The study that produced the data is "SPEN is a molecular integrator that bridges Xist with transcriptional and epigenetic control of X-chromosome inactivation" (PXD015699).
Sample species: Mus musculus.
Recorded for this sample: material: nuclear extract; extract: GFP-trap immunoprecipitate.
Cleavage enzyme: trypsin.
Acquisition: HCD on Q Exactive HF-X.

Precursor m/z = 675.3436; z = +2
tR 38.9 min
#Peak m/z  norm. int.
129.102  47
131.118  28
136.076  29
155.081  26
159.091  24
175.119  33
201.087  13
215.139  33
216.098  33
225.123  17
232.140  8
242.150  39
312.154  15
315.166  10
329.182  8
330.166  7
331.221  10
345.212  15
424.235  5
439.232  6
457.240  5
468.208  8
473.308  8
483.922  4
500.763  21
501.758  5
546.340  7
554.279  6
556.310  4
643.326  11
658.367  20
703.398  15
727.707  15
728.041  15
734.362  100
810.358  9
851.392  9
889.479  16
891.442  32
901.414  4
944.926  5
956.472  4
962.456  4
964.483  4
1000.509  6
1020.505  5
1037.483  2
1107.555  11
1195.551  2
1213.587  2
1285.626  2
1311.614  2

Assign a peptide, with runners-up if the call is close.
1) ELSMWTEKPTK: 0.99

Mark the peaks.
y1-H2O = 129.10, immonium W = 159.09, a2 = 215.14, b2-H2O = 225.12, b3-H2O = 312.15, b3 = 330.17, y3 = 345.21, y4 = 473.31, y8-H2O++ = 501.76, y9++ = 554.28, y6 = 703.40, y7 = 889.48, y9 = 1107.56

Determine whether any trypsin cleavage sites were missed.
There are none.

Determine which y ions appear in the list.
y3, y4, y6, y7 and y9.